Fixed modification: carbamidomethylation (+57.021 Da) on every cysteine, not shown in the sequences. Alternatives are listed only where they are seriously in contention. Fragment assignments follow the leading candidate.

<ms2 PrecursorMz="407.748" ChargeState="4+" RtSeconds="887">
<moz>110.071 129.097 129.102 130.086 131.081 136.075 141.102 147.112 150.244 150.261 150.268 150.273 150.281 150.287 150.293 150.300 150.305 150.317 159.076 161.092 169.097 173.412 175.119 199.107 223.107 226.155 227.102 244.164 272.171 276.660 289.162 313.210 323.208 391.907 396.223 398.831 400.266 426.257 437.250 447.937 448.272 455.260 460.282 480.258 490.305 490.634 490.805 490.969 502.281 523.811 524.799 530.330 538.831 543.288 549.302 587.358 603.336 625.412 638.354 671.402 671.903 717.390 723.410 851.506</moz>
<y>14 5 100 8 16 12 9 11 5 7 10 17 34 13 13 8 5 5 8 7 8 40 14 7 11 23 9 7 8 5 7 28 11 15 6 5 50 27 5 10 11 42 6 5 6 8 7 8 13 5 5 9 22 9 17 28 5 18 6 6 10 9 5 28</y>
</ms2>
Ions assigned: 129.10: y1-18, 400.27: y3, 455.26: b5, 587.36: y10^2+, 851.51: y7, 313.21: y5^2+, 426.26: y7^2+, 538.83: y9^2+, 625.41: y5, 549.30: int(PPKPE), 131.08: a2, 391.91: y10^3+, 502.28: b10^2+, 448.27: y12^3+ M+1, 323.21: int(PPK), 147.11: y1, 671.90: y12^2+ M+1, 447.94: y12^3+, 159.08: b2, 490.63: y13^3+, 490.97: y13^3+ M+1, 130.09: y1-17, 490.81: y8^2+ M+1, 671.40: y12^2+, 490.31: y8^2+, 276.66: b6^2+, 437.25: b5-18
Call: SAKPAPPKPEPKPRK
How sure: 99%
Mods: none; Monoisotopic mass: 1626.9570 Da; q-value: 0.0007; Protein match: High mobility group nucleosome-binding domain-containing protein 3 (HMGN3, Q15651); Location: 31-45; Taxon: Homo sapiens; Measured neutral mass: 1626.963 Da; Termini: one end was not made by the enzyme

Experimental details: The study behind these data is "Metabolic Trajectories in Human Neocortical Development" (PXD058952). This sample is of Homo sapiens origin. The sample was digested using trypsin. The mass spectrometer used was Orbitrap Fusion, with HCD as the fragmentation method.